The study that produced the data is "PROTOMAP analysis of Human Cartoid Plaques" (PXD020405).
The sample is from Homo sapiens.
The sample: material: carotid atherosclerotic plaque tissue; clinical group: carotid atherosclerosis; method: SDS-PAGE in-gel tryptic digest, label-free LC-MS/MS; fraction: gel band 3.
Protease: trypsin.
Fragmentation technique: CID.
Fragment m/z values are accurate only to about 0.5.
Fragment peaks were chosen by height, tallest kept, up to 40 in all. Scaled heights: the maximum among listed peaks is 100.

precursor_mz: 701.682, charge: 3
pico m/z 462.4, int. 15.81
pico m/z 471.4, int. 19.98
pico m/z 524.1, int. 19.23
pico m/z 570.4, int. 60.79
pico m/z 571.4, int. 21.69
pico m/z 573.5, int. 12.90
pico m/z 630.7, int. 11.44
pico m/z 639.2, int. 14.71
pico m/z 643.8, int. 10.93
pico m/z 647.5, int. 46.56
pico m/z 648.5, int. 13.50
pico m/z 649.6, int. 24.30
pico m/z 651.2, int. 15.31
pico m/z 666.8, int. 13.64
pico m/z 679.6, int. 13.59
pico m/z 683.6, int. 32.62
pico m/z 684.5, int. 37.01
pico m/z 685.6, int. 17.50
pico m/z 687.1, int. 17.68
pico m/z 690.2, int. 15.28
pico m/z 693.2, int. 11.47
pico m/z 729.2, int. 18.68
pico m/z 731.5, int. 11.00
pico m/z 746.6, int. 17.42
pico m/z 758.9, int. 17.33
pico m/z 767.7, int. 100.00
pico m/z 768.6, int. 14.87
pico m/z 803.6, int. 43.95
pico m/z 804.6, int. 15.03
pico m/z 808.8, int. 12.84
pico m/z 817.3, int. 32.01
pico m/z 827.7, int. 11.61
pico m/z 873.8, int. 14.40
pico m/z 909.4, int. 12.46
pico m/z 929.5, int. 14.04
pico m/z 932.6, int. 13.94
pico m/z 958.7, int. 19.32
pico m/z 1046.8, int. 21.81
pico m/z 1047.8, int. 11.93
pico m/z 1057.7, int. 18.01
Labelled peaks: {"y4": 462.4, "b5": 471.4, "y10++": 524.1, "b6": 570.4, "b6 isotope": 571.4, "y11++": 573.5, "y12++": 639.2, "y6": 647.5, "y6 isotope": 648.5, "b12++": 651.2, "b13++": 679.6, "b14++": 729.2, "y7": 746.6, "y14++": 767.7, "y8": 803.6, "y8 isotope": 804.6, "y15++": 817.3, "b8": 827.7, "y16++": 873.8, "y17++": 909.4, "y9": 932.6, "b9": 958.7, "y10": 1046.8, "y10 isotope": 1047.8, "b10": 1057.7}
First choice: SAQALVEQMVNEGVNADSIK 0.90
Mods: none
Formula: C87H147N25O33S
Monoisotopic mass: 2102.0314 Da
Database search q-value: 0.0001
Observed mass: 2102.024 Da
Order not fixed by the main ion series: S1-Q3, E7-Q8, N15-A16, D17-K20